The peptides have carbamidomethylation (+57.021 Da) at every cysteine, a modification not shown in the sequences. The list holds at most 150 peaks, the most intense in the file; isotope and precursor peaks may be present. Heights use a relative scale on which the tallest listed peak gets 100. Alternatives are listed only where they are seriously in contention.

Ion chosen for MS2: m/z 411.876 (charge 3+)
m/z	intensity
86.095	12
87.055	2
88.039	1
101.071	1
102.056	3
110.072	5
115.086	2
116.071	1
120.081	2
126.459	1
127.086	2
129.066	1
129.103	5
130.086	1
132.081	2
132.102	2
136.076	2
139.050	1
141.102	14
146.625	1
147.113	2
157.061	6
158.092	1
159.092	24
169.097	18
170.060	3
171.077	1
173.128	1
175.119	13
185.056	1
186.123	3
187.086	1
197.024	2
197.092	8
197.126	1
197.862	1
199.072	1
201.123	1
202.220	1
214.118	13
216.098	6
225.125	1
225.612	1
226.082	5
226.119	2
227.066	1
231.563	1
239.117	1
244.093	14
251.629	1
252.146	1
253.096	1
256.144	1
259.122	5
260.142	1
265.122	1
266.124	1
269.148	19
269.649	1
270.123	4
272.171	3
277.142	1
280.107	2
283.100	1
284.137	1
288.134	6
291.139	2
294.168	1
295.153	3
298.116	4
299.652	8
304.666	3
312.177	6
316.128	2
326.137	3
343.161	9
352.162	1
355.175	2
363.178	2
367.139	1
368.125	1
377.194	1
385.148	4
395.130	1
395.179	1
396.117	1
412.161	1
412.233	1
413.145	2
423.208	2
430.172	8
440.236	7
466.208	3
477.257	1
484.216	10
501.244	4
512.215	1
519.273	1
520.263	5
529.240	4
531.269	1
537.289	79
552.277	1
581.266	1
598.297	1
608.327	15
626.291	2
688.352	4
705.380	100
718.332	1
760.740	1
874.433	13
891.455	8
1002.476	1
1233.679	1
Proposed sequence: VNEWPAPQHR
Estimated probability: 99%
Modifications: none | Molecular formula: C55H80N18O15 | Monoisotopic mass: 1232.6051 Da | Intensity explained: 82% | Backbone bonds with an ion: 8 of 9 | Precursor neutral mass: 1232.606 Da | Residues whose order the peaks leave open: V1-N2
Fragment annotation:
- 87.06: N immonium
- 101.07: Q immonium
- 102.06: E immonium
- 110.07: H immonium
- 141.10: internal PA-CO
- 158.09: y1-NH3+
- 159.09: W immonium
- 169.10: internal PA
- 175.12: y1+
- 186.12: a2+
- 197.09: b2-NH3+
- 214.12: b2+
- 216.10: internal NE-CO
- 226.08: internal NE-H2O
- 226.12: internal PQ
- 244.09: internal NE
- 256.14: internal WP-CO
- 266.12: internal QH
- 269.15: y4++
- 269.65: y4++ iso1
- 284.14: internal WP
- 288.13: internal EW-CO
- 294.17: y2-H2O+
- 295.15: y2-NH3+
- 298.12: internal EW-H2O
- 304.67: y5++
- 312.18: y2+
- 316.13: internal EW
- 326.14: b3-NH3+
- 343.16: b3+
- 355.18: internal WPA
- 363.18: internal PQH
- 412.16: internal NEW-H2O
- 423.21: y3-NH3+
- 430.17: internal NEW
- 440.24: y3+
- 484.22: internal EWPA
- 501.24: a4+
- 512.22: b4-NH3+
- 520.26: y4-NH3+
- 529.24: b4+
- 531.27: internal PAPQH
- 537.29: y4+
- 598.30: a5+
- 608.33: y5+
- 626.29: b5+
- 688.35: y6-NH3+
- 705.38: y6+
- 874.43: y7-NH3+
- 891.46: y7+

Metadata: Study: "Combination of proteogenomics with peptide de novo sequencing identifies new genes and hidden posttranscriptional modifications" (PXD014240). Sample: Sordaria macrospora. Conditions of this sample: strain: R19027 (wild type); genotype: wild type; genome: PRJNA391581; material: mycelium; time: 7 days; medium: BMM liquid medium; method: trypsin digestion, pH 8. Cleavage enzyme: trypsin.